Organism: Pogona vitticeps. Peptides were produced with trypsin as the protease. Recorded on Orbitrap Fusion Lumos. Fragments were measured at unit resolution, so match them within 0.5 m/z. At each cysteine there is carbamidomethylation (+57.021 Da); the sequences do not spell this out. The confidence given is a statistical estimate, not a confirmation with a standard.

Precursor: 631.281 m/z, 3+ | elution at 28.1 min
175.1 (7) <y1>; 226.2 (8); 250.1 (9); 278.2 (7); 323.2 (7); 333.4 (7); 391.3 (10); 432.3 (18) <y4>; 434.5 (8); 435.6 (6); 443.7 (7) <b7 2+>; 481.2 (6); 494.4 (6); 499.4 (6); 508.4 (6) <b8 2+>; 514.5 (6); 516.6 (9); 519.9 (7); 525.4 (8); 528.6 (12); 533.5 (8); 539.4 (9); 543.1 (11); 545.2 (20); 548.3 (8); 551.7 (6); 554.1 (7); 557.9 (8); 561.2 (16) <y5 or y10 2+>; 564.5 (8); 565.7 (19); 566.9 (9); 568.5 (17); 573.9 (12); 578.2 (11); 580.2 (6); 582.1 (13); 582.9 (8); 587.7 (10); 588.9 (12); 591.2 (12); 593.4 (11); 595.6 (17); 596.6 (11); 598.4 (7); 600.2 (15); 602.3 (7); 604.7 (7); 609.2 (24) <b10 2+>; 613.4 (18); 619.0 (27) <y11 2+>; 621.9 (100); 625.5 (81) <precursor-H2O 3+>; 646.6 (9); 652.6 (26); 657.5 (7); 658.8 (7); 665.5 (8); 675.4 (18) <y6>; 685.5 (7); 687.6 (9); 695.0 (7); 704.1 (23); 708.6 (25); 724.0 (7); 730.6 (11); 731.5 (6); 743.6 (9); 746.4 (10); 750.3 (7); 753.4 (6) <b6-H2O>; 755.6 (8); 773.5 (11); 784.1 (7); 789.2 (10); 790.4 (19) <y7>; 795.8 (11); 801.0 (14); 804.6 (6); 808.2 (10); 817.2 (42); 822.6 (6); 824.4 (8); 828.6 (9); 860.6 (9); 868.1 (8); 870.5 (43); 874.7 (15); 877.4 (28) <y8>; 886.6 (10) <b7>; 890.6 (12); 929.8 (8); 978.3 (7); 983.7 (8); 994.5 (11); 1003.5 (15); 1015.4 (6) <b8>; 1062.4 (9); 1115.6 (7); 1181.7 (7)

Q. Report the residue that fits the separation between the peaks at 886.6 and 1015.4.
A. Observed difference: 128.8. Matching residue: glutamate (E). Residue mass: 129.0.

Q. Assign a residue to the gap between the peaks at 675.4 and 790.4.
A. Peak-to-peak difference 115.0; matches aspartate (D), residue mass 115.0.

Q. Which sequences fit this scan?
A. ELREKDDESDNEGAER
Conf.: confident
Other contenders: none found

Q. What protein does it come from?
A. Syntaxin-4 (STX4, A0A6J0UXK3), residues 7 to 22.

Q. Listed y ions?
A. y1, y4, y6, y7, y8 and y11.